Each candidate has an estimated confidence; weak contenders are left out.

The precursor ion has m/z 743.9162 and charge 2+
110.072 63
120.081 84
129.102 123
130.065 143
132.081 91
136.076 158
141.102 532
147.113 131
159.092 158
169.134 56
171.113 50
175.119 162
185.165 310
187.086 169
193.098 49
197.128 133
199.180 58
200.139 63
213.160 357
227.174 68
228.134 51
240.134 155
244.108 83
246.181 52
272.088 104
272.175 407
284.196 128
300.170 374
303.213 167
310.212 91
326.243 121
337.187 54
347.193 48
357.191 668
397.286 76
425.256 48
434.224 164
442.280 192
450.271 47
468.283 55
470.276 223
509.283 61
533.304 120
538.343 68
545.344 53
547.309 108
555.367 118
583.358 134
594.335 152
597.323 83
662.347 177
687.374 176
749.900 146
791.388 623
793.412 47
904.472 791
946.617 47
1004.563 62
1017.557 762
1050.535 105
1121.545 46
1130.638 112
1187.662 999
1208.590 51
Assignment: LWGLLIEETEKR, confident, 99%
PTMs: none | Elemental formula: C68H111N17O20 | Monoisotopic mass: 1485.8191 Da | Mass error: -0.9 ppm | Cleavages seen: 10 of 11 | Source protein: Spectrin beta chain, non-erythrocytic 1 (SPTBN1, Q01082) | Location: 1573-1584 | Precursor neutral mass: 1485.818 Da | Order not shown by the fragments: T9-E10
Fragment matches: 159.09 -> imm(W), 171.11 -> int(GL), 175.12 -> y1, 199.18 -> int(LL-CO), 227.17 -> int(LL), 244.11 -> int(WG), 272.18 -> a2, 284.20 -> int(GLL), 300.17 -> b2, 303.21 -> y2, 357.19 -> b3, 442.28 -> a4, 470.28 -> b4, 509.28 -> y8^2, 533.30 -> y4, 555.37 -> a5, 583.36 -> b5, 594.34 -> y10^2, 662.35 -> y5, 687.37 -> y11^2, 791.39 -> y6, 904.47 -> y7, 1017.56 -> y8, 1130.64 -> y9, 1187.66 -> y10

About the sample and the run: Species sampled: Homo sapiens. Conditions of this sample: run type: fraction series; strain: Hep3B; material: cells; health: hepatocellular carcinoma; method: Q Exactive, data-dependent LC-MS/MS; fraction: fraction 15. Precursors were fragmented using HCD.